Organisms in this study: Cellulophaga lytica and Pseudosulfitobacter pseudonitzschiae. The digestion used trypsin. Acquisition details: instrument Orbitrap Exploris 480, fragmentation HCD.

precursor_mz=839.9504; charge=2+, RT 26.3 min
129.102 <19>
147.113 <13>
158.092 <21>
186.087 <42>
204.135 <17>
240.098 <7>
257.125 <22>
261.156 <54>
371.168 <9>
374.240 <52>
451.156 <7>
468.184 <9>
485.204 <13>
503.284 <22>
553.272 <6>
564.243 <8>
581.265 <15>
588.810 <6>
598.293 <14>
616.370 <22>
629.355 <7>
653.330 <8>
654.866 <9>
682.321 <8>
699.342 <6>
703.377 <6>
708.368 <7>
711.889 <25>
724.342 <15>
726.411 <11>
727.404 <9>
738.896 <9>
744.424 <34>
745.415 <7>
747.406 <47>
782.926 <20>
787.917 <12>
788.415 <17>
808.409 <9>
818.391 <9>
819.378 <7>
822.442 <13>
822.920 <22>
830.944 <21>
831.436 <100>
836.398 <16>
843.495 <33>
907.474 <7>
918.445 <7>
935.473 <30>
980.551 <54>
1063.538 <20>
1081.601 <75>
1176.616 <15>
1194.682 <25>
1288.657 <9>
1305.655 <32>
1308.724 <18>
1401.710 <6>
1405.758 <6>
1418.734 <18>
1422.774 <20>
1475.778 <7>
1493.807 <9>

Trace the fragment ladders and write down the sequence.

Since the precursor at m/z 839.9504 has charge 2+, its neutral mass is 1677.886 Da.

y series, C-terminal residue first, counted from water plus a proton (19.018):
y1 147.113: +128.095 = K
y2 204.135: +57.022 = G
y3 261.156: +57.021 = G
y4 374.240: +113.084 = L/I
y5 503.284: +129.044 = E
y6 616.370: +113.086 = L/I
y7 744.424: +128.054 = Q
y8 843.495: +99.071 = V
y9 980.551: +137.056 = H
y10 1081.601: +101.050 = T
y11 1194.682: +113.081 = L/I
y12 1308.724: +114.042 = N
y13 1422.774: +114.050 = N
y14 1493.807: +71.033 = A
How far from the last y ion to MH+? 185.09 = a mass that would fit A + N, or G + Q

For the b series, read from the N-terminus and start from a proton (1.007):
b2 186.087: +185.080 = a mass that would fit A + N, or G + Q
b3 257.125: +71.038 = A
b4 371.168: +114.043 = N
b5 485.204: +114.036 = N
b6 598.293: +113.089 = L/I
b7 699.342: +101.049 = T
b8 836.398: +137.056 = H
b9 935.473: +99.075 = V
b10 1063.538: +128.065 = Q
b11 1176.616: +113.078 = L/I
b12 1305.655: +129.039 = E
b13 1418.734: +113.079 = L/I
Mass difference, last b ion to MH+ minus H2O: 242.15 = a mass that would fit K + N

Putting the steps together: [gap 185.080]ANNLTHVQLELGGK. This is not a full sequence. Any L could be I.

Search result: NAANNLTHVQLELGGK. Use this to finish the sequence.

NA accounts for the 185.080 gap (calc. 185.080).
Whole peptide: calculated 1677.880 Da, measured 1677.886.

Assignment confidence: 0.99
Peak assignments: 129.10: y1-18; 147.11: y1; 158.09: a2; 186.09: b2; 204.14: y2; 240.10: b3-17; 257.13: b3; 261.16: y3; 371.17: b4; 374.24: y4; 468.18: b5-17; 485.20: b5; 503.28: y5; 581.27: b6-17; 588.81: b11^2; 598.29: b6; 616.37: y6; 653.33: b12^2; 654.87: y12^2; 682.32: b7-17; 699.34: b7; 703.38: y13-17^2; 711.89: y13^2; 726.41: y7-18; 727.40: y7-17; 738.90: y14-17^2; 744.42: y7; 747.41: y14^2; 782.93: y15^2; 808.41: a8; 818.39: b8-18; 819.38: b8-17; 830.94: precursor-18^2; 831.44: precursor-17^2; 836.40: b8; 843.50: y8; 907.47: a9; 918.45: b9-17; 935.47: b9; 980.55: y9; 1063.54: b10; 1081.60: y10; 1176.62: b11; 1194.68: y11; 1305.66: b12; 1308.72: y12; 1401.71: b13-17; 1405.76: y13-17; 1418.73: b13; 1422.77: y13; 1475.78: b14; 1493.81: y14